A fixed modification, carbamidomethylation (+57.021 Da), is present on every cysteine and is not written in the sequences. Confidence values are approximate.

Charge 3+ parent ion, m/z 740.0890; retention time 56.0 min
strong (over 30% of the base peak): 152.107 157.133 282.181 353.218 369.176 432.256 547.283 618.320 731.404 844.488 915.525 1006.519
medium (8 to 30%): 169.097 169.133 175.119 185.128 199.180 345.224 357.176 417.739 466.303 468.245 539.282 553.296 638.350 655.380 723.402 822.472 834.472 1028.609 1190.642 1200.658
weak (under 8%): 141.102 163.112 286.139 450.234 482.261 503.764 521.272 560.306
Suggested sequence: ALPAIADAVK(cr)GDIAILADSGIR, 0.99
PTMs: crotonylation on K10
Molecular formula: C99H168N26O31
Theoretical neutral mass: 2217.2369 Da
Backbone bonds with an ion: 16 of 21
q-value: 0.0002
Protein: L-lactate dehydrogenase (lldD, Q8XDF7)
Residues: 289-310
Protein's organism: Escherichia coli
Observed mass: 2217.245 Da
Order not shown by the fragments: A1-L2, A6-A8, G11-D12, G20-I21
Ion assignments: 175.119 is y1, 345.224 is y3, 432.256 is y4, 547.283 is y5, 618.320 is y6, 731.404 is y7, 844.488 is y8, 915.525 is y9, 1028.609 is y10, 1200.658 is y12, 185.128 is b2, 282.181 is b3, 353.218 is b4, 466.303 is b5, 723.402 is b8, 822.472 is b9, 1190.642 is b12, 157.133 is a2, 141.102 is internal-PA-CO, 169.097 is internal-PA, 286.139 is internal-DAV, 357.176 is internal-ADAV, 369.176 is internal-K(cr)GD, 468.245 is internal-VK(cr)GD, 482.261 is internal-DAVK(cr), 539.282 is internal-PAIADA

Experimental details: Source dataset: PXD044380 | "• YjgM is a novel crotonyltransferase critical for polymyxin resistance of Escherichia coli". Sample organism: Escherichia coli. Sample conditions: material: whole-cell protein; genotype: wild type; extract: crotonyl-lysine peptide enrichment. The proteins had been digested by trypsin. The spectra come from Q Exactive, and fragmentation was by HCD.